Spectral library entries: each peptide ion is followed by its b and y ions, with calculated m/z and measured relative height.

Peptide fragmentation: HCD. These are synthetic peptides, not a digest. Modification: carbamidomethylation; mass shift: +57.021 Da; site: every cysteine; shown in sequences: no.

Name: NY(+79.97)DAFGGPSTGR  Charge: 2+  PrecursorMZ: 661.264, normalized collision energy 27
• 631.316 — 100 (y7),
• 778.384 — 49 (y8),
• 358.080 — 40 (b2),
• 473.107 — 40 (b3),
• 544.144 — 40 (b4),
• 964.448 — 31 (y10),
• 574.294 — 30 (y6),
• 517.273 — 24 (y5),
• 849.421 — 18 (y9),
• 232.140 — 11 (y2),
• 691.212 — 11 (b5),
• 175.119 — 6 (y1),
• 333.188 — 5 (y3),
• 748.234 — 4 (b6),
• 805.255 — 3 (b7),
• 1207.478 — 3 (y11),
• 420.220 — 2 (y4),
• 425.214 — 1 (y9 2+)

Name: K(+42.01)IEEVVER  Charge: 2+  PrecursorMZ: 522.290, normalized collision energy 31
• 760.384 — 100 (y6),
• 284.197 — 21 (b2),
• 873.468 — 20 (y7),
• 631.341 — 18 (y5),
• 403.230 — 15 (y3),
• 502.298 — 10 (y4),
• 175.119 — 7 (y1),
• 413.239 — 5 (b3),
• 304.162 — 4 (y2),
• 542.282 — 2 (b4),
• 641.350 — 1 (b5)

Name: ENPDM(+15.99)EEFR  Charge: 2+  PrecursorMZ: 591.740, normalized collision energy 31
• 470.197 — 100 (y7 2+),
• 939.388 — 35 (y7),
• 842.335 — 19 (y6),
• 727.308 — 16 (y5),
• 580.273 — 12 (y4),
• 322.187 — 10 (y2),
• 244.093 — 8 (b2),
• 451.230 — 8 (y3),
• 175.119 — 5 (y1)

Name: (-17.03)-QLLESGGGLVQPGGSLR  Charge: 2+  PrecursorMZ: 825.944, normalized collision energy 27
• 586.331 — 100 (y6),
• 714.389 — 49 (y7),
• 725.346 — 33 (b8),
• 813.458 — 29 (y8),
• 838.430 — 17 (b9),
• 1097.606 — 17 (y12),
• 338.207 — 16 (b3),
• 1184.638 — 14 (y13),
• 467.250 — 13 (b4),
• 983.563 — 10 (y10),
• 1040.585 — 9 (y11),
• 668.325 — 7 (b7),
• 937.499 — 7 (b10),
• 554.282 — 6 (b5),
• 926.542 — 6 (y9),
• 175.119 — 4 (y1),
• 375.235 — 3 (y3),
• 288.203 — 2 (y2),
• 432.257 — 2 (y4),
• 489.278 — 2 (y5),
• 592.823 — 2 (y13 2+),
• 611.304 — 2 (b6),
• 657.344 — 2 (y14 2+),
• 1313.681 — 1 (y14)

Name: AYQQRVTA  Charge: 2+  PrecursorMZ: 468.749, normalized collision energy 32
• 702.389 — 100 (y6),
• 574.331 — 47 (y5),
• 647.326 — 16 (b5),
• 191.103 — 15 (y2),
• 235.108 — 11 (b2),
• 446.272 — 11 (y4),
• 324.167 — 6 (b5 2+),
• 746.394 — 6 (b6),
• 865.453 — 6 (y7),
• 363.166 — 3 (b3),
• 433.230 — 2 (y7 2+)

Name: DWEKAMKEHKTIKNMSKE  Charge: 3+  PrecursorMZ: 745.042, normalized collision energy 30
• 302.114 — 100 (b2),
• 736.366 — 100 (y6),
• 276.155 — 83 (y2),
• 642.314 — 83 (b10 2+),
• 837.937 — 83 (y14 2+),
• 901.984 — 83 (y15 2+),
• 966.506 — 83 (y16 2+),
• 950.498 — 67 (y8),
• 148.060 — 50 (y1),
• 979.485 — 50 (b16 2+),
• 363.187 — 33 (y3),
• 431.156 — 33 (b3),
• 578.266 — 33 (b9 2+),
• 630.288 — 33 (b5),
• 802.418 — 33 (y13 2+),
• 849.450 — 33 (y7),
• 749.380 — 17 (b12 2+),
• 813.427 — 17 (b13 2+),
• 935.969 — 17 (b15 2+),
• 1078.593 — 17 (y9)

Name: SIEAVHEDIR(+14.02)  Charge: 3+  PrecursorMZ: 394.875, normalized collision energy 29
• 302.219 — 100 (y2),
• 342.177 — 83 (y5 2+),
• 683.347 — 39 (y5),
• 546.288 — 37 (y4),
• 491.751 — 25 (y8 2+),
• 391.711 — 18 (y6 2+),
• 189.135 — 13 (y1),
• 201.123 — 12 (b2),
• 417.246 — 12 (y3),
• 427.230 — 11 (y7 2+),
• 782.416 — 8 (y6),
• 853.453 — 3 (y7),
• 548.293 — 1 (y9 2+)

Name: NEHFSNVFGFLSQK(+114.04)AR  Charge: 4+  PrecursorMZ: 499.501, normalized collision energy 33
• 703.385 — 100 (y5),
• 729.295 — 40 (b6),
• 816.469 — 34 (y6),
• 616.353 — 29 (y4),
• 488.294 — 28 (y3),
• 828.363 — 25 (b7),
• 246.156 — 16 (y2),
• 408.738 — 12 (y6 2+),
• 381.152 — 11 (b3),
• 528.220 — 11 (b4),
• 175.119 — 10 (y1),
• 584.317 — 9 (y9 2+),
• 1020.559 — 9 (y8),
• 615.252 — 8 (b5),
• 510.783 — 7 (y8 2+),
• 482.272 — 6 (y7 2+),
• 963.537 — 5 (y7),
• 1032.453 — 5 (b9),
• 414.685 — 3 (b7 2+),
• 308.680 — 2 (y4 2+),
• 352.196 — 2 (y5 2+),
• 365.151 — 2 (b6 2+)